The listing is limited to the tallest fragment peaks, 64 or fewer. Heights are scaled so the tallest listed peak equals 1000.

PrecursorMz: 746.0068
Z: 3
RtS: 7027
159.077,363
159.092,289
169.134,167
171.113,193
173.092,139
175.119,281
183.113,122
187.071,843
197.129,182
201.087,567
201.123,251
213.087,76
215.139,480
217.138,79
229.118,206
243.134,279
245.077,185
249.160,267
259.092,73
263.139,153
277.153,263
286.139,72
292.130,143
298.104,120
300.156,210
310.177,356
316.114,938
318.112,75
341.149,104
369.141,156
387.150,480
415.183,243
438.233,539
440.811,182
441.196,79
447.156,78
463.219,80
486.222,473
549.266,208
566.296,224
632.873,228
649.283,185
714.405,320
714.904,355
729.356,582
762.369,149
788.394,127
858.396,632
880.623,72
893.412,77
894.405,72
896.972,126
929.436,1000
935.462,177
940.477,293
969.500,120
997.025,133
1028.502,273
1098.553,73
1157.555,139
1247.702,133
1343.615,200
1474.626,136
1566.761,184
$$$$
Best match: ADEAVYLMGEEVAEYQGAYK
Match probability: 99%
Modified residues: none
Elemental formula: C99H146N22O35S
Precursor error: -2.5 ppm
Share of listed intensity explained: 69%
Cleavages seen: 15 of 19
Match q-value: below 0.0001
Protein's organism: Ruegeria pomeroyi
What each peak is: 159.077 [a2], 171.113 [AV internal], 173.092 [EA-CO internal], 187.071 [b2], 201.087 [EA internal], 201.123 [EV-CO internal], 229.118 [EV internal], 245.077 [DE internal], 249.160 [YL-CO internal], 259.092 [EE internal], 263.139 [VY internal], 277.153 [YL internal], 292.130 [YQ internal], 298.104 [b3-H2O], 300.156 [EAV internal], 310.177 [y2], 316.114 [b3], 318.112 [MGE internal], 369.141 [b4-H2O], 387.150 [b4], 415.183 [DEAV internal], 438.233 [y4], 447.156 [MGEE internal], 463.219 [EAVY internal], 486.222 [b5], 549.266 [y5-NH3], 566.296 [y5], 649.283 [b6], 729.356 [y6], 762.369 [b7], 858.396 [y7], 893.412 [b8], 929.436 [y8], 1028.502 [y9], 1157.555 [y10], 1343.615 [y12]

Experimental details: The study covers Alteromonas macleodii and Ruegeria pomeroyi DSS-3. Protein extracts, tryptic digest; trap and C18 Reprosil-Gold nanoLC column, 190 min formic acid/acetonitrile gradient; Orbitrap Fusion, orbitrap MS1 at 240000 resolution, data-dependent ion-trap MS/MS, label-free. Recorded for this sample: strain: DSS-3; material: cells; medium: acetate. The protease here was trypsin. The instrument used was Orbitrap Fusion.